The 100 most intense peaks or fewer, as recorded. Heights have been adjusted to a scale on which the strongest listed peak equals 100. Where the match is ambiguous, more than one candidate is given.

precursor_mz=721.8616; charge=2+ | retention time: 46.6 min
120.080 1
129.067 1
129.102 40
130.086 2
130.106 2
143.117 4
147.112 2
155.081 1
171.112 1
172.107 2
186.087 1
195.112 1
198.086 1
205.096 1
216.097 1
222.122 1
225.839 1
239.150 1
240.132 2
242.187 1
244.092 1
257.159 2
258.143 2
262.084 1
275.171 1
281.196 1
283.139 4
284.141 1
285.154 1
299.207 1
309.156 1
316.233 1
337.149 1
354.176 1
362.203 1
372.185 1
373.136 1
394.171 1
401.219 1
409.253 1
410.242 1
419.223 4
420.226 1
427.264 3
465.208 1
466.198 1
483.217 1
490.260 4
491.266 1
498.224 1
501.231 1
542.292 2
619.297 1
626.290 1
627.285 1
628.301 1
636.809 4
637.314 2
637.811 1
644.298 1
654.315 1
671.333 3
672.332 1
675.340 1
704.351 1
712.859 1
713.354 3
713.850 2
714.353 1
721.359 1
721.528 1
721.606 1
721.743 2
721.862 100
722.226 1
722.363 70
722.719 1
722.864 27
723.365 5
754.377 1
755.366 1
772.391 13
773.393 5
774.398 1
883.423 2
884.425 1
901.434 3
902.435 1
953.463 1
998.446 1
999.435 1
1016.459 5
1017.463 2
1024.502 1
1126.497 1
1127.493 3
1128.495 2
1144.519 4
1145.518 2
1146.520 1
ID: GLKQDEPGQAGSQK
Probability: 99%
Formula: C59H99N19O23
Share of listed intensity explained: 93%
Bonds covered: 11 of 13
From protein: AT-rich interactive domain-containing protein 2 (ARID2, Q68CP9)
Residues: 1699-1712
Specificity: one end was not made by the enzyme
What each peak is: 147.11 y1, 275.17 y2, 362.20 y3, 419.22 y4, 490.26 y5, 675.34 y7, 772.39 y8, 901.43 y9, 1016.46 y10, 1144.52 y11, 636.81 y12²⁺, 171.11 b2, 299.21 b3, 427.26 b4, 542.29 b5, 671.33 b6, 953.46 b9, 1024.50 b10, 129.10 y1-H2O, 130.09 y1-NH3, 257.16 y2-H2O, 258.14 y2-NH3, 754.38 y8-H2O, 755.37 y8-NH3, 883.42 y9-H2O, 998.45 y10-H2O, 999.44 y10-NH3, 1127.49 y11-NH3, 628.30 y12-NH3²⁺, 281.20 b3-H2O, 409.25 b4-H2O, 410.24 b4-NH3, 143.12 a2, 712.86 prec-H2O²⁺, 713.35 prec-NH3²⁺, 721.86 prec²⁺, 129.07 int(AG), 155.08 int(PG), 186.09 int(GQ), 198.09 int(SQ-H2O), 216.10 int(SQ), 242.19 int(LK), 244.09 int(QD), 283.14 int(PGQ), 354.18 int(PGQA), 372.19 int(KQD), 373.14 int(QDE), 501.23 int(KQDE), 130.11 y1-H2O+i, 284.14 int(PGQ)+i, 420.23 y4+i, 491.27 y5+i, 637.31 y12²⁺+i, 637.81 y12²⁺+2i, 672.33 b6+i, 713.85 prec-NH3²⁺+i, 714.35 prec-NH3²⁺+2i, 722.36 prec²⁺+i, 722.86 prec²⁺+2i, 723.37 prec²⁺+3i, 773.39 y8+i, 774.40 y8+2i, 884.43 y9-H2O+i, 902.44 y9+i, 1017.46 y10+i, 1128.50 y11-NH3+i, 1145.52 y11+i, 1146.52 y11+2i

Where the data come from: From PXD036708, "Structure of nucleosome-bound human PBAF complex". The sample comes from Homo sapiens. Sample conditions: strain: Expi293F; material: purified recombinant PBAF complex bound to acetylated nucleosome; treatment: DSS cross-linking with ADP-BeF3. Digestion enzyme: trypsin. The mass spectrometer used was Q Exactive, with HCD as the fragmentation method.